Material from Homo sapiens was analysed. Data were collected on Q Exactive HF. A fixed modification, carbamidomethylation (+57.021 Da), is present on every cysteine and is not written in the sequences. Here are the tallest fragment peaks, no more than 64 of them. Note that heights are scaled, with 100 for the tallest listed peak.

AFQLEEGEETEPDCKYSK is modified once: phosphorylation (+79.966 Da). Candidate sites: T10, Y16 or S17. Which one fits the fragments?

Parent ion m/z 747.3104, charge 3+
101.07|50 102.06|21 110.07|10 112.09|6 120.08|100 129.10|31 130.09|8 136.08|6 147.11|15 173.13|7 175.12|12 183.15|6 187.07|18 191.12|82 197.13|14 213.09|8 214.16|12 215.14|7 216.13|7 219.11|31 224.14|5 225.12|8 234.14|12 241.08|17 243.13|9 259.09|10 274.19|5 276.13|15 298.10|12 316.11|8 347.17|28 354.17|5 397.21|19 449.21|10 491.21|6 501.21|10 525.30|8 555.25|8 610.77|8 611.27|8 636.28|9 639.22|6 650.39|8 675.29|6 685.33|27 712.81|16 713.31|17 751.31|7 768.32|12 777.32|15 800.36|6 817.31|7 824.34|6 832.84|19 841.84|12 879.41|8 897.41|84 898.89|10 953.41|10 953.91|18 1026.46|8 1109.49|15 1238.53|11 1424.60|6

y3 at 397.21, y5 at 685.33 and y7 at 897.41 can be explained by T10 but not by Y16. Fits T10, not S17: y3 at 397.21, y5 at 685.33 and y7 at 897.41. Modification site T10, peptide AFQLEEGEET[Phospho]EPDCKYSK.

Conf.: 99%
Fragment assignments: 120.08 [F immonium], 897.41 [y7], 191.12 [a2], 101.07 [Q immonium], 129.10 [y1-H2O], 219.11 [b2], 347.17 [b3], 685.33 [y5], 102.06 [E immonium], 397.21 [y3], 187.07 [internal EG], 241.08 [internal EE-H2O], 713.31 [y12-H3PO4++ 13C], 712.81 [y12-H3PO4++], 777.32 [y13-H3PO4++], 276.13 [internal FQ], 147.11 [y1], 1109.49 [y9-H3PO4], 234.14 [y2], 841.84 [y14-H3PO4++], 298.10 [internal EEG-H2O], 1238.53 [y10-H3PO4], 501.21 [internal PDCK], 259.09 [internal EE], 449.21 [y7++], 243.13 [internal LE], 213.09 [internal PD], 879.41 [y7-H2O], 555.25 [y9-H3PO4++], 130.09 [y1-NH3], 525.30 [y4], 1026.46 [y8], 225.12 [internal LE-H2O], 316.11 [internal EEG], 817.31 [y13-H2O++], 751.31 [internal PDCKYS], 216.13 [y2-H2O], 215.14 [internal LE-CO], 1424.60 [y12-H3PO4], 800.36 [y6], 136.08 [Y immonium]